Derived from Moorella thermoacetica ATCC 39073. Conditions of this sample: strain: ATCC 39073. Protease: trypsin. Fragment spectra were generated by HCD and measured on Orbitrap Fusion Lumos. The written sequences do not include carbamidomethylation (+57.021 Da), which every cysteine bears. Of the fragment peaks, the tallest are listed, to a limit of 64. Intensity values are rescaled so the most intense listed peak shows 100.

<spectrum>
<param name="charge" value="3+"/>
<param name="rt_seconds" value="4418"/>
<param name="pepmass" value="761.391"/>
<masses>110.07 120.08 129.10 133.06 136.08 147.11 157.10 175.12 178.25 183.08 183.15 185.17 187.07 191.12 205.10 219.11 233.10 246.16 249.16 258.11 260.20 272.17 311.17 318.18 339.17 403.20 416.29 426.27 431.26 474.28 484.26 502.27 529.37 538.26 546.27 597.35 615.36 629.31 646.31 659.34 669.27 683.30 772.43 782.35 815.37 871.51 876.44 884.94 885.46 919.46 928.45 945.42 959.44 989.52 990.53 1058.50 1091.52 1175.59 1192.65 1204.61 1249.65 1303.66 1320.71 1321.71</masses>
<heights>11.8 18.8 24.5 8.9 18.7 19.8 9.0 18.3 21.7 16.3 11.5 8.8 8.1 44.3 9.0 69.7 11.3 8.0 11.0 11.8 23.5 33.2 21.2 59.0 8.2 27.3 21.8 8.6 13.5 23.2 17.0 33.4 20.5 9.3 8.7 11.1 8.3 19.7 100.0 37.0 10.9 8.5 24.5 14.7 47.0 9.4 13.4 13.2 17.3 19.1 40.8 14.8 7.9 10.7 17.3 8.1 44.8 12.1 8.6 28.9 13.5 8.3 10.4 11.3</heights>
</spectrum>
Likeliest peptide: SSEPLGDYLAGPSHVLPTGGTAR, 90%
Modifications: none | Matched intensity: 16% | Backbone bonds with an ion: 9 of 22 | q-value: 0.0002 | Neutral mass: 2281.151 Da
Fragment assignments: 110.07 (imm. H); 136.08 (imm. Y); 175.12 (y1); 246.16 (y2); 659.34 (y7); 772.43 (y8); 871.51 (y9); 876.44 (y18-NH3^2); 884.94 (y18^2); 1192.65 (y12); 1249.65 (y13); 1303.66 (y14-NH3); 1320.71 (y14); 1321.71 (y14+i)